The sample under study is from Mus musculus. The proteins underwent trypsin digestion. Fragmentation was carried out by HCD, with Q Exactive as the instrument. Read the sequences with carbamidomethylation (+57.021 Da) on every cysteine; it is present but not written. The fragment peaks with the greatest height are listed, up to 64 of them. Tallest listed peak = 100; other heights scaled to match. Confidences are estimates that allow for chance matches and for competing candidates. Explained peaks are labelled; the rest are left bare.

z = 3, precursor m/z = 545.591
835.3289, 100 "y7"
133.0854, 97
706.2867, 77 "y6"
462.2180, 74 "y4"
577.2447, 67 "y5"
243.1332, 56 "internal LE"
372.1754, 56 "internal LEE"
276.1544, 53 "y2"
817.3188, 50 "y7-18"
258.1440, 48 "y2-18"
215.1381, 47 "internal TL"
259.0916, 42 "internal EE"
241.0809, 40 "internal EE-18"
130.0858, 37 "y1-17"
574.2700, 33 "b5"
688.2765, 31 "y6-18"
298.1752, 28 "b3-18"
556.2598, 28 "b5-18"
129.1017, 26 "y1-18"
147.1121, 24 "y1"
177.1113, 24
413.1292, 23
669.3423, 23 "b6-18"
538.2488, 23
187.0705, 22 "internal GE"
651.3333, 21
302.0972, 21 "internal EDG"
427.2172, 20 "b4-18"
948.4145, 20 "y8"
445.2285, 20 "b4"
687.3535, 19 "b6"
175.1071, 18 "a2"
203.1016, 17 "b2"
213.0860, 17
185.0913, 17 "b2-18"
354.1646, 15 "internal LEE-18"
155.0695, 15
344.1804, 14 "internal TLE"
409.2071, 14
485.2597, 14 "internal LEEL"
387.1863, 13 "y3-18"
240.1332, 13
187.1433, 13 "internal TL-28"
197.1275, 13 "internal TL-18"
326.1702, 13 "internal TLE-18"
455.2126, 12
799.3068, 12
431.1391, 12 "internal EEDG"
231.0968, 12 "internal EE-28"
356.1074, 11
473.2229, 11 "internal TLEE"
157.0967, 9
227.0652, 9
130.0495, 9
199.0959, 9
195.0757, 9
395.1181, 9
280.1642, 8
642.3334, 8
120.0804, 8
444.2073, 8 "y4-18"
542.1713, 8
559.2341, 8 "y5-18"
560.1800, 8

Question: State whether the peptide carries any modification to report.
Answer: Nope.

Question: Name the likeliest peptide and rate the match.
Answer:
1. TTLEELLEEDGEEK, probability 99%

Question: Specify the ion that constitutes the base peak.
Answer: Ion: y7. m/z: 835.3289. Corresponds to the last 7 residues (EEDGEEK), charge 1+.

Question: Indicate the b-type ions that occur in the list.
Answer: b2, b4, b5 and b6.

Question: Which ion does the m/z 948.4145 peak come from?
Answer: What appears at m/z 948.4145 is y8, namely the last 8 residues (LEEDGEEK), charge 1+.